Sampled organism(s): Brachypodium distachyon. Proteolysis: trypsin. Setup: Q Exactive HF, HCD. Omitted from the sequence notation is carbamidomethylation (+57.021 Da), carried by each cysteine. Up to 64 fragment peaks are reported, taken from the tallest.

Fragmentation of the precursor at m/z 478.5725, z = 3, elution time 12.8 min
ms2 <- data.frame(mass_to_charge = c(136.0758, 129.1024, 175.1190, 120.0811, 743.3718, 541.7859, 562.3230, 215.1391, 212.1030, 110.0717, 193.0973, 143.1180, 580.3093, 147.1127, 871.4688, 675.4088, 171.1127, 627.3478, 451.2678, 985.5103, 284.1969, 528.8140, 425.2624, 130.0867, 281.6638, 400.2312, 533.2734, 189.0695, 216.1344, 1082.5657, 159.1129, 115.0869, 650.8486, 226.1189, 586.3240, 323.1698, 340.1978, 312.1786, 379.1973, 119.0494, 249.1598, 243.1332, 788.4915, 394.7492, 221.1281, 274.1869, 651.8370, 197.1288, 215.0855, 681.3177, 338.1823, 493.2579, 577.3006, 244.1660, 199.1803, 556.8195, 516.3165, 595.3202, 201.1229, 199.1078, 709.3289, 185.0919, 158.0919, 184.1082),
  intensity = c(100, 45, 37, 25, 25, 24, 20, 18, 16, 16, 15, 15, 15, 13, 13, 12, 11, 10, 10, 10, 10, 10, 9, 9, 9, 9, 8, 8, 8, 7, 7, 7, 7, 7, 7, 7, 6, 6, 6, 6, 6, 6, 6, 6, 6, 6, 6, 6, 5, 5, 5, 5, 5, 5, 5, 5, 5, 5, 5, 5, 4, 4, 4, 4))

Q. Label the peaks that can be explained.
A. 136.0758 = Y immonium, 158.0919 = y1-17, 175.1190 = y1, 189.0695 = b2, 338.1823 = y2, 340.1978 = internal PNK, 451.2678 = y3, 493.2579 = y7^2, 533.2734 = y8-17^2, 541.7859 = y8^2, 580.3093 = y4, 743.3718 = y5, 871.4688 = y6, 985.5103 = y7, 1082.5657 = y8

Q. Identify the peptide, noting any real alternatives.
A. MGYPNKYEIYR - 0.90